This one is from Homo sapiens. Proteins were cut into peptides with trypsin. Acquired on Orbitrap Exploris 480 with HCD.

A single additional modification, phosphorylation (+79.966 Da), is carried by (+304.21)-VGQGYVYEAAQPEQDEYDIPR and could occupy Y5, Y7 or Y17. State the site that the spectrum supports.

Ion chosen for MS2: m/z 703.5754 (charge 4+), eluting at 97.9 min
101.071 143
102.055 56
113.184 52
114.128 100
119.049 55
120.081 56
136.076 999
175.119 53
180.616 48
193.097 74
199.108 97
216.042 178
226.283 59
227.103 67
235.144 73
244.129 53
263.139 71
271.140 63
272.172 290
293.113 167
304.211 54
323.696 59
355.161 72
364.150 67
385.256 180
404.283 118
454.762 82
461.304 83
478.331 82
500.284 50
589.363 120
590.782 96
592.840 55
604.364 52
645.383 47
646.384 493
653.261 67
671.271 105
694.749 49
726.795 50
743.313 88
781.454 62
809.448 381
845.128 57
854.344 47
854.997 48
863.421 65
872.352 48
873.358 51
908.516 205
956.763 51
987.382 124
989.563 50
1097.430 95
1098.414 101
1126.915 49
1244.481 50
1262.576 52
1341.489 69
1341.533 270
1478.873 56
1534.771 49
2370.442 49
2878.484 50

The modified site is Y17, giving (+304.21)-VGQGYVYEAAQPEQDEY(+79.97)DIPR. The ion evidence from y_10^2+ at 671.271, y_7 at 987.382 and y_10 at 1341.533 matches a modified Y17 and not a modification on Y7. Ion evidence (b_5 at 809.448, b_6 at 908.516 and y_10 at 1341.533) fits Y17, not Y5.

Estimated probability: 99%
Annotated peaks: y_1 (175.119), y_2 (272.172), y_3 (385.256), y_4 (500.284), y_5 (743.313), y_6 (872.352), y_7 (987.382), y_9 (1244.481), y_10 (1341.533), y_10^2+ (671.271), b_1 (404.283), b_2 (461.304), b_3 (589.363), b_4 (646.384), b_5 (809.448), b_6 (908.516), y_6-H2O (854.344), y_8-H2O (1097.430), y_8-NH3 (1098.414), a_5 (781.454), internal PE-CO (199.108), internal PE (227.103), internal YV-CO (235.144), internal YV (263.139), internal AAQ (271.140), internal YE (293.113), internal QPE (355.161), internal YEA (364.150), imm Q (101.071), imm E (102.055), imm Y (136.076), imm Y(ph) (216.042), y_6 isotope (873.358)